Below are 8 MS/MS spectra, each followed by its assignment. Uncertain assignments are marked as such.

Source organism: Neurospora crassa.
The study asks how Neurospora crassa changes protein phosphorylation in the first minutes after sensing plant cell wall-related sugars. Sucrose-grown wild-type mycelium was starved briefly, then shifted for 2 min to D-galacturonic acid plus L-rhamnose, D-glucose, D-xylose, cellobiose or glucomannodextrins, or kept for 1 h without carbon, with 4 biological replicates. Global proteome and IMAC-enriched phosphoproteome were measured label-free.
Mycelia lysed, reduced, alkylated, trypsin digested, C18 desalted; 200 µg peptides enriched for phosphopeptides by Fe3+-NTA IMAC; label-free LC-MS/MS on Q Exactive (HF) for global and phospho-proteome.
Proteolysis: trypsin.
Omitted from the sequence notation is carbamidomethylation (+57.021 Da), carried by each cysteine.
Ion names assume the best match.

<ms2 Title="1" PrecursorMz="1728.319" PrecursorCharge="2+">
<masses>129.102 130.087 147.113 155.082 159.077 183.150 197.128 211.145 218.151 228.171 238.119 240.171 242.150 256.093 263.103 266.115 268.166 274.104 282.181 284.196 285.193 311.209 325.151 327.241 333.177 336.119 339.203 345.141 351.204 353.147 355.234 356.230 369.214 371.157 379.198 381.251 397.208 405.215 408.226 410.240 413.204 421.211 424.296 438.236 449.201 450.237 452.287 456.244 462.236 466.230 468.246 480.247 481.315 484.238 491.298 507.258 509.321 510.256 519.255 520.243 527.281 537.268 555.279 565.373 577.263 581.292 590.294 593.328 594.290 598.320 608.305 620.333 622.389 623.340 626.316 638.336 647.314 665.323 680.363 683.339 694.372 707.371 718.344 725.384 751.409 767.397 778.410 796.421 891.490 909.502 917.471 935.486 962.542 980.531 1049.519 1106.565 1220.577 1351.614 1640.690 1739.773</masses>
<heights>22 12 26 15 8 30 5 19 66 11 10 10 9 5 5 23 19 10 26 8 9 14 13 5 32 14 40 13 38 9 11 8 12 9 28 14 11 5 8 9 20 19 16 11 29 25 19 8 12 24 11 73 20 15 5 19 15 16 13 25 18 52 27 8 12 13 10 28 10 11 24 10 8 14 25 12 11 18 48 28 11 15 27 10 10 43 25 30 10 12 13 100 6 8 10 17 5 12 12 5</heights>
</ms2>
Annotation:
ion	m/z
y_1-H2O	129.10
y_1-NH3	130.09
y_1	147.11
internal GP	155.08
b_2	159.08
internal PL-CO	183.15
internal PL	211.15
y_2	218.15
internal LAG	242.15
internal SEG-H2O	256.09
internal FD	263.10
internal GPL	268.17
internal SEG	274.10
internal PLA	282.18
internal GIL	284.20
y_3	333.18
internal GPLA	339.20
b_4	345.14
internal LAGI	355.23
internal SEGP	371.16
internal EGPL	397.21
internal PLAGI	452.29
internal PASSI	456.24
y_4-H2O	462.24
y_4	480.25
a_6	527.28
b_6-H2O	537.27
b_6	555.28
internal PLAGIL	565.37
y_5	593.33
a_7	598.32
b_7-H2O	608.31
b_7	626.32
b_8-H2O	665.32
y_6	680.36
b_8	683.34
y_7	767.40
b_9-H2O	778.41
b_9	796.42
b_10-H2O	891.49
b_10	909.50
y_9-H2O	917.47
y_9	935.49
b_11-H2O	962.54
b_11	980.53
y_10	1049.52
y_11	1106.57
y_12	1220.58
y_13	1351.61
y_17	1739.77
Proposed sequence: ASEGPLAGILAYTEDEVVSSDMNGNPASSIFDAK
Conf.: 0.99
Bond coverage: 21 of 33
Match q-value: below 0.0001
Order not fixed by the main ion series: A1-S2, E3-G4, P5-L6, Y12-V17, V18-D21, P26-A27

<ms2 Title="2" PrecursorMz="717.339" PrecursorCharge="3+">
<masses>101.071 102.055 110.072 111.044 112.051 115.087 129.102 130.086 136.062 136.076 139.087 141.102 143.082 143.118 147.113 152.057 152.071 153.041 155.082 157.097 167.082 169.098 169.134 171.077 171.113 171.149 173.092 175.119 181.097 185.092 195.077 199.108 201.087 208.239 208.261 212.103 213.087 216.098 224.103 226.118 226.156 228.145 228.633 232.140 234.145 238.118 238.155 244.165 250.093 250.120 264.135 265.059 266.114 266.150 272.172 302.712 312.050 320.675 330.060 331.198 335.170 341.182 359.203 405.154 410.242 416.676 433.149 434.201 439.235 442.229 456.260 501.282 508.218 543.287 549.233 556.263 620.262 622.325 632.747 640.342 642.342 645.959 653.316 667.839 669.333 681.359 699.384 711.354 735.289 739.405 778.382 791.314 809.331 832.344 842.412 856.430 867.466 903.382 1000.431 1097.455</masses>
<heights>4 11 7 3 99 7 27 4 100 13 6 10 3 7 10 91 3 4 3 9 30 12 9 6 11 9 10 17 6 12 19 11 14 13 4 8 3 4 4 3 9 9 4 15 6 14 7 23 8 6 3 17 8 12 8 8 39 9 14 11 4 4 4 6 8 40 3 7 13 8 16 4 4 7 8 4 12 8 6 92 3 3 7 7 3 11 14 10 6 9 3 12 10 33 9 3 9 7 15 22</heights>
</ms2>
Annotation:
ion	m/z
imm. Q	101.07
y_1	175.12
b_2	228.15
y_4++	228.63
y_6++	320.68
y_3	359.20
b_4-H3PO4	439.24
y_4	456.26
y_5	543.29
y_13++	622.33
y_6	640.34
b_7-H3PO4	711.35
y_7	739.41
b_7-H2O	791.31
b_7	809.33
y_9	867.47
Proposed sequence: RAT[+79.9663]QQGSPTSTSGAVPSPPSR at M+1
Conf.: 0.90
Bond coverage: 10 of 20
Order not fixed by the main ion series: R1-A2, T3-S7, T9-S12, G13-A14, P19-S20

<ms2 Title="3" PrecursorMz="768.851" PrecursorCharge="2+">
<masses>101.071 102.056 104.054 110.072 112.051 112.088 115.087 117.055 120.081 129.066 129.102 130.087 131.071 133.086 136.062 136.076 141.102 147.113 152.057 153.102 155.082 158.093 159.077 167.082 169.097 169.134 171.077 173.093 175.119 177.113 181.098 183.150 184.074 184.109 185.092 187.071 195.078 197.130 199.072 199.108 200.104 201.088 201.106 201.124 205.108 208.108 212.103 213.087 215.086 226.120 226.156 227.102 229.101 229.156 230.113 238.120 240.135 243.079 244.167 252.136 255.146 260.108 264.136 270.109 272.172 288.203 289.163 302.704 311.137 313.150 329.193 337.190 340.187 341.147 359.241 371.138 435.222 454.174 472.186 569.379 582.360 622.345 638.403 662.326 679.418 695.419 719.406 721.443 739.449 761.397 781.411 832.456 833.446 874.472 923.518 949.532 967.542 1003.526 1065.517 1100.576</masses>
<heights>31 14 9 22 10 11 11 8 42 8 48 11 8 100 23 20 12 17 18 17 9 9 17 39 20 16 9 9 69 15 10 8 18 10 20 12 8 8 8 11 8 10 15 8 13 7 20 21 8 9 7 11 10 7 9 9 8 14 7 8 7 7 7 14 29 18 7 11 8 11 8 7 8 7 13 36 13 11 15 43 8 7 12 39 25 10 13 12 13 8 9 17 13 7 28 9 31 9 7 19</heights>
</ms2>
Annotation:
ion	m/z
imm. Q	101.07
imm. M	104.05
imm. R-NH3	112.09
y_1-NH3	158.09
y_1	175.12
a_2	215.09
b_2	243.08
y_2	288.20
y_3	359.24
b_3	371.14
b_4-H2O	454.17
b_4	472.19
y_5	569.38
y_6-H3PO4	638.40
y_7-H3PO4	739.45
y_9-H3PO4	967.54
y_9	1065.52
Proposed sequence: [-17.0265]-QMQTPMTS[+79.9663]PLAIR
Conf.: 0.98
Bond coverage: 7 of 12
Order not fixed by the main ion series: Q1-M2, P5-S8, P9-L10

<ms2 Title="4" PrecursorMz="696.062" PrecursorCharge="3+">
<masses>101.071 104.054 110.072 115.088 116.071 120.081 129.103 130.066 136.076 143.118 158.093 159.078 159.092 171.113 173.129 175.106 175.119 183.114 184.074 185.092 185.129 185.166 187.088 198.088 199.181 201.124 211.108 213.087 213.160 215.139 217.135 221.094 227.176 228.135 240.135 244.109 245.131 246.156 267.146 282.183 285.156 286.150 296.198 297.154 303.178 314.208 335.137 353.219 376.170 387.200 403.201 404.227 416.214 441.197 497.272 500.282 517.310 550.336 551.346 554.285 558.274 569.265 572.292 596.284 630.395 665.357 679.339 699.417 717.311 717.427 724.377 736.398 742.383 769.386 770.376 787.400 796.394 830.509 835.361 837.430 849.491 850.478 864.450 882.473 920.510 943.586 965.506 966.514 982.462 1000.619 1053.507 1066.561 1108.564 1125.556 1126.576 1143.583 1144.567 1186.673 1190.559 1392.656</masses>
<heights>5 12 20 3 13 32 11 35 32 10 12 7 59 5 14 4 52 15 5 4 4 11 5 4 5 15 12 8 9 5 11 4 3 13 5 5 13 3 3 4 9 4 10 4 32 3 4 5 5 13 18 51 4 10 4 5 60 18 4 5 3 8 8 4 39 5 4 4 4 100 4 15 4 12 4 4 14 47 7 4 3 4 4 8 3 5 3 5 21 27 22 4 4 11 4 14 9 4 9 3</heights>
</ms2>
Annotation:
ion	m/z
a_2	129.10
internal LG-CO	143.12
y_1-NH3	158.09
internal GT	159.08
imm. W	159.09
internal LG	171.11
internal SL-CO	173.13
y_1	175.12
internal SL-H2O	183.11
internal LL-CO	199.18
internal SL	201.12
internal TL	215.14
internal LL	227.18
internal LGG	228.14
internal WG	244.11
y_2	246.16
internal LGGG	285.16
y_3-NH3	286.15
internal LLS-H2O	296.20
b_4-H2O	297.15
y_3	303.18
internal LLS	314.21
y_4-NH3	387.20
y_4	404.23
b_6-H2O	497.27
y_5-NH3	500.28
y_5	517.31
y_6	630.40
y_7-H2O	699.42
y_7	717.43
b_10-H2O	769.39
b_10	787.40
y_8	830.51
b_11-H2O	882.47
y_9	943.59
y_10	1000.62
b_13	1143.58
Proposed sequence: VGGTSLGGGTLWGLLSLLTGAR
Conf.: 0.99
Bond coverage: 11 of 21
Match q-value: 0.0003
Order not fixed by the main ion series: V1-T10, L11-W12

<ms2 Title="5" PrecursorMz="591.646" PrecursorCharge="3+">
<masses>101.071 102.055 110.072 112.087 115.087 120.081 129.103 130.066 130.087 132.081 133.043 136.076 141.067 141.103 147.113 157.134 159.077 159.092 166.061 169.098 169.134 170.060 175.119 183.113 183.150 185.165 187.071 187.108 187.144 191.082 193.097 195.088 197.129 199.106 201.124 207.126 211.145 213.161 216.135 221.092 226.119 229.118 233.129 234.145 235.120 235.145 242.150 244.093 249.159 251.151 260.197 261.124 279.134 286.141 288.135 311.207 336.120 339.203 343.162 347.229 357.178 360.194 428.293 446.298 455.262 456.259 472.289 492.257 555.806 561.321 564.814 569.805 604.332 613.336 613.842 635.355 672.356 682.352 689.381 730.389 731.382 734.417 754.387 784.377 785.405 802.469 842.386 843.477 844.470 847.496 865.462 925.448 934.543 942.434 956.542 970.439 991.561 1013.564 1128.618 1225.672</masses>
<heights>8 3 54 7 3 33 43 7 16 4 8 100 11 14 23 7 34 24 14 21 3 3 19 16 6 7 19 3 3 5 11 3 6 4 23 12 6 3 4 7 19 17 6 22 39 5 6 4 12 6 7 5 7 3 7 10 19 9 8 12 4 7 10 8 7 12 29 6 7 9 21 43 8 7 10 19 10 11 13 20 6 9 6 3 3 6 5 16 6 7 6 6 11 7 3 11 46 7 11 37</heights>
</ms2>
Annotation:
ion	m/z
imm. H	110.07
imm. R-NH3	112.09
imm. Y	136.08
y_1	175.12
a_2	201.12
b_2	229.12
b_3	286.14
internal DGY	336.12
internal YVP	360.19
y_4-NH3	455.26
y_4	472.29
internal PHGSL	492.26
y_10-H2O++	555.81
y_10++	564.81
b_11++	569.81
y_11-H2O++	604.33
y_11++	613.34
y_11++ 13C	613.84
y_5	635.36
y_6	734.42
y_7	847.50
y_8	934.54
y_9	991.56
y_10	1128.62
y_11	1225.67
Proposed sequence: IDGYVPHGSLVYPLSR
Conf.: 0.99
Bond coverage: 11 of 15
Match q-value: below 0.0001
Order not fixed by the main ion series: I1-D2, Y4-V5, P13-S15

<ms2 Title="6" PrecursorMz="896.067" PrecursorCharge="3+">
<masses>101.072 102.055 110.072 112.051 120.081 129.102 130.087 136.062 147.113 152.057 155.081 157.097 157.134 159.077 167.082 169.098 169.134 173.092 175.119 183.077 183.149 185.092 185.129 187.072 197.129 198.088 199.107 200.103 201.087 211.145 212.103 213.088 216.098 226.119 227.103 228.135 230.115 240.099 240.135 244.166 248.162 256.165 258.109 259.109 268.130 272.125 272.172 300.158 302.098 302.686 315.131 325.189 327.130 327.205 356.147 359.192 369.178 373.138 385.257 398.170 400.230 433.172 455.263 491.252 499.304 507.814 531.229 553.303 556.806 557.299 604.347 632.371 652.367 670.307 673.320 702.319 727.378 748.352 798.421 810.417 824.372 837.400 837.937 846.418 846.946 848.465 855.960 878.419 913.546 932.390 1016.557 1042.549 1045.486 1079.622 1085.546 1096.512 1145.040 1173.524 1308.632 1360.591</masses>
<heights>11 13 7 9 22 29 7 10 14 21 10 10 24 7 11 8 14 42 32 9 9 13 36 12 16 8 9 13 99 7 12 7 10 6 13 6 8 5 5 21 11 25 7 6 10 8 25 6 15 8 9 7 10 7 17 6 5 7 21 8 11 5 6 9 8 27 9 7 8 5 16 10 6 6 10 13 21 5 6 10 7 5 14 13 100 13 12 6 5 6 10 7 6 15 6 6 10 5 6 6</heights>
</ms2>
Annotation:
ion	m/z
imm. Q	101.07
imm. E	102.06
y_1-H2O	129.10
y_1-NH3	130.09
y_1	147.11
a_2	173.09
b_2-H2O	183.08
b_2	201.09
y_2	248.16
b_3	300.16
y_3-NH3	359.19
y_4	491.25
y_6	748.35
y_8-H3PO4	932.39
y_9-H3PO4	1045.49
y_20-H3PO4++	1096.51
y_21-H3PO4++	1145.04
y_12-H3PO4	1360.59
Proposed sequence: AEVPSTTEATLKDEALS[+79.9663]DQEDQTK
Conf.: 0.90
Bond coverage: 6 of 23
Order not fixed by the main ion series: A1-E2, P4-D18, Q19-E20, D21-Q22

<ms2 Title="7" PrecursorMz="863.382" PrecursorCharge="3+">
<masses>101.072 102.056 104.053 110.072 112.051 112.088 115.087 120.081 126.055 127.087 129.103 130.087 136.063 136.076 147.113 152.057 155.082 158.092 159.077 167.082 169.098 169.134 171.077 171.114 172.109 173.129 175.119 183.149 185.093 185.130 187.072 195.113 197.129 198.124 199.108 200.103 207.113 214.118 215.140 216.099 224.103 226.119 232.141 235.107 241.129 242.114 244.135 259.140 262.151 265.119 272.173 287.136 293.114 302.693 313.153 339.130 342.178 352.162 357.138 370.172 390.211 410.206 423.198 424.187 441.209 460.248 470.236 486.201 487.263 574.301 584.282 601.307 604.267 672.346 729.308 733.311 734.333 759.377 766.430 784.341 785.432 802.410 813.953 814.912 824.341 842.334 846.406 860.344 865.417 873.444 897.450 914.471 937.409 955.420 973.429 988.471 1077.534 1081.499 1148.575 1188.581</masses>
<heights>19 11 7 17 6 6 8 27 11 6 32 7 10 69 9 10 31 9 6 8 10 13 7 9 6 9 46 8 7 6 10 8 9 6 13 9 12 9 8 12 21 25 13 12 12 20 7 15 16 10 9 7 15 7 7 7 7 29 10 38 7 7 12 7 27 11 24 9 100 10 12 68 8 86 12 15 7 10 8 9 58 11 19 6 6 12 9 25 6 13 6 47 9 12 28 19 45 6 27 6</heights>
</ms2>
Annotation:
ion	m/z
imm. Q	101.07
imm. E	102.06
imm. M	104.05
imm. R-NH3	112.09
internal PG-CO	127.09
imm. Y	136.08
internal PG	155.08
y_1-NH3	158.09
a_2	159.08
internal QA-CO	172.11
y_1	175.12
internal LA	185.13
b_2	187.07
internal TL-H2O	197.13
internal PQ-CO	198.12
internal QA	200.10
internal AY-CO	207.11
internal TL	215.14
internal SQ	216.10
internal PGS-H2O	224.10
internal PQ	226.12
internal AY	235.11
internal PGS	242.11
y_4++	244.14
y_2	262.15
internal YE-CO	265.12
internal SQA	287.14
internal YE	293.11
internal PQS	313.15
b_4-H3PO4	357.14
internal PGSQ	370.17
y_3	390.21
internal PGSQA	441.21
y_4-NH3	470.24
y_4	487.26
y_5-NH3	584.28
y_5	601.31
y_6	672.35
b_8-H3PO4	729.31
y_14++	759.38
y_7	785.43
b_9-H3PO4	860.34
y_8-NH3	897.45
y_8	914.47
b_10-H3PO4	973.43
y_9	1077.53
y_10	1148.58
Proposed sequence: ADS[+79.9663]TLSDGMLPGSQAYELANPQSR
Conf.: 0.40
Next best: ADSTLS[+79.9663]DGMLPGSQAYELANPQSR (confidence 0.30); ADST[+79.9663]LSDGMLPGSQAYELANPQSR (confidence 0.25)

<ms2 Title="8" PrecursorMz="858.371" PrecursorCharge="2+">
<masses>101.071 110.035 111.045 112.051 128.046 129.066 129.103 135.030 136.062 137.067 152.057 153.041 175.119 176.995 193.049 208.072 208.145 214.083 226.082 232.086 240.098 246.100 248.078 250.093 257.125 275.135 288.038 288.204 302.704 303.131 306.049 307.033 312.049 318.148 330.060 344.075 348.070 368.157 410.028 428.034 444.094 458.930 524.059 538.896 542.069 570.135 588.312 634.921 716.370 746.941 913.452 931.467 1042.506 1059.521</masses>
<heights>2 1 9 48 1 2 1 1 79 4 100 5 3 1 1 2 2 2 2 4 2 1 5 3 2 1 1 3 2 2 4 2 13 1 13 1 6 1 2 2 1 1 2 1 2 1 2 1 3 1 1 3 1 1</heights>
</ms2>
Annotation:
ion	m/z
imm. Q	101.07
y_1	175.12
b_3-H2O	214.08
a_4	275.14
y_2	288.20
b_4	303.13
y_6-H3PO4	588.31
y_8-H3PO4	716.37
y_10-H3PO4	931.47
y_11-H3PO4	1059.52
Proposed sequence: SSGAQQQSQGAGS[+79.9663]SSLR
Conf.: 0.30
Next best: SSGAQQQSQGAGSSS[+79.9663]LR (confidence 0.30); SSGAQQQSQGAGSS[+79.9663]SLR (confidence 0.30)